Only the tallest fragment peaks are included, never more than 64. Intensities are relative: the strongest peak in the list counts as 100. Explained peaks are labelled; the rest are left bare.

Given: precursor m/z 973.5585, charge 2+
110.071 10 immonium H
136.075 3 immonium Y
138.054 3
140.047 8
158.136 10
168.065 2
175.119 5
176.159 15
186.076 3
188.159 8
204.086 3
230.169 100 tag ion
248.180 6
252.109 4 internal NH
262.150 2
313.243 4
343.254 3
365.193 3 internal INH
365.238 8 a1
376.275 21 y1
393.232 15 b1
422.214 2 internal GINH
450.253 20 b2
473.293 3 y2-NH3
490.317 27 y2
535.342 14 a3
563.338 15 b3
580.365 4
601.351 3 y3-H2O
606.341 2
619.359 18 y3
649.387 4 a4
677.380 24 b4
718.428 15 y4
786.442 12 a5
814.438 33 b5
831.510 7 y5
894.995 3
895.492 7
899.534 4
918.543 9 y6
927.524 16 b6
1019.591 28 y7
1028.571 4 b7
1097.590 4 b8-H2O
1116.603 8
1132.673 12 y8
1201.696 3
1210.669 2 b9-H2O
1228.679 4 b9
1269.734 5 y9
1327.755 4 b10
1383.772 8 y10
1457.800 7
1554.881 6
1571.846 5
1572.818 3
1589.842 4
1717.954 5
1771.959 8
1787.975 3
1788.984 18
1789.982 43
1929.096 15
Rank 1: (tmt)-YGINHITSLVENK(tmt) (99%)
Modified residues: a TMT 6/10/11-plex tag on the N-terminus and a TMT 6/10/11-plex tag on K13; Theoretical neutral mass: 1945.1039 Da; Precursor error: -0.7 ppm; Share of listed intensity explained: 67%; Backbone bonds with an ion: 12 of 12; Source protein: 60S ribosomal protein L7a (NEMVEDRAFT_v1g236492, A7RN14); Position in protein: 138-150; Taxon: Nematostella vectensis; Precursor neutral mass: 1945.102 Da

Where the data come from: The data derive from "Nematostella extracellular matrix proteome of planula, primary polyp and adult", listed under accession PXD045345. The sample was taken from Nematostella vectensis. The enzyme used for digestion was trypsin. The measurements were made on Q Exactive.